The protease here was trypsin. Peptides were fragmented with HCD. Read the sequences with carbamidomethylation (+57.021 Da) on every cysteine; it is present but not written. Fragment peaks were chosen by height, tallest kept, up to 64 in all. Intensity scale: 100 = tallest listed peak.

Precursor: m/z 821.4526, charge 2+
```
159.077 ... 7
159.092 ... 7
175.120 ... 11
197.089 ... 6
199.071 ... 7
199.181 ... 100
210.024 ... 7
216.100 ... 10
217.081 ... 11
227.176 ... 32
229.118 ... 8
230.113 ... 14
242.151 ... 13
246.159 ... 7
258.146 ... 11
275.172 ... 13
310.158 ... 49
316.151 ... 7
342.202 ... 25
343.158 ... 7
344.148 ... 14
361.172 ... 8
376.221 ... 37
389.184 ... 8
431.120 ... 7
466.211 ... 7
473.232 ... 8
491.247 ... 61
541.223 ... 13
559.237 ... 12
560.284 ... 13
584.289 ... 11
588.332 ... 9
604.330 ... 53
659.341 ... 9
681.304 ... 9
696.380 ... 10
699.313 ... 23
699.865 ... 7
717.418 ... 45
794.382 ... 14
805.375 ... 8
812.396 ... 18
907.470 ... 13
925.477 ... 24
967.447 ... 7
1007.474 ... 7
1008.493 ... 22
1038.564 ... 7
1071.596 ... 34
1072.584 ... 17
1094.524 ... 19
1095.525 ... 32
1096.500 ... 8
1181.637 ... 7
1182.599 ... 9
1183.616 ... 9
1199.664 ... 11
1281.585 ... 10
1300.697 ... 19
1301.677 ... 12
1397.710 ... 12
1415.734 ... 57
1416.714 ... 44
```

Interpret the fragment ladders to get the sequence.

From precursor m/z 821.4526 and charge 2+, the neutral mass comes to 1640.891 Da.

y ions, from the C-terminus, starting at water plus a proton (19.018):
y2 275.172: +256.154 = a gap that may be K + Q (this step gives no order)
y3 376.221: +101.049 = T
y4 491.247: +115.026 = D
y5 604.330: +113.083 = L/I
y6 717.418: +113.088 = L/I
y7 1071.596: +354.178 = K(+226.08)
y8 1199.664: +128.068 = Q
y9 1300.697: +101.033 = T
y10 1415.734: +115.037 = D
Remaining mass between the last y ion and MH+: 226.16 = perhaps L/I + L/I

The b series goes from the N-terminus, and its starting value is a proton (1.007):
b2 227.176: +226.169 = perhaps L/I + L/I
b3 342.202: +115.026 = D
b(n) 925.477: +583.275 = an open gap
b(n) 1038.564: +113.087 = L/I

The steps fix [226.169 Da]DTQK(bio)LLDT[256.154 Da], where a mass stands for residues that they leave open. I and L are not distinguished.

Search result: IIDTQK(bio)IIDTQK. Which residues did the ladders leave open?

226.169: II, 226.168 by calculation
256.154: QK, 256.154 by calculation
Peptide mass: 1640.881 Da (calculated).

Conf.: strong
Fragment matches: 199.18 = a(2), 491.25 = y(4), 1415.73 = y(10), 604.33 = y(5), 717.42 = y(6), 376.22 = y(3), 1071.60 = y(7), 227.18 = b(2), 342.20 = b(3), 925.48 = b(6), 699.31 = DTQK(bio) internal, 1300.70 = y(9), 230.11 = TQ internal, 275.17 = y(2), 907.47 = b(6)-H2O, 1397.71 = y(10)-H2O, 1199.66 = y(8), 217.08 = DT internal, 258.15 = y(2)-NH3, 584.29 = TQK(bio) internal, 696.38 = K(bio)IID internal, 473.23 = y(4)-H2O, 229.12 = ID internal, 1038.56 = b(7), 1181.64 = y(8)-H2O, 199.07 = DT-H2O internal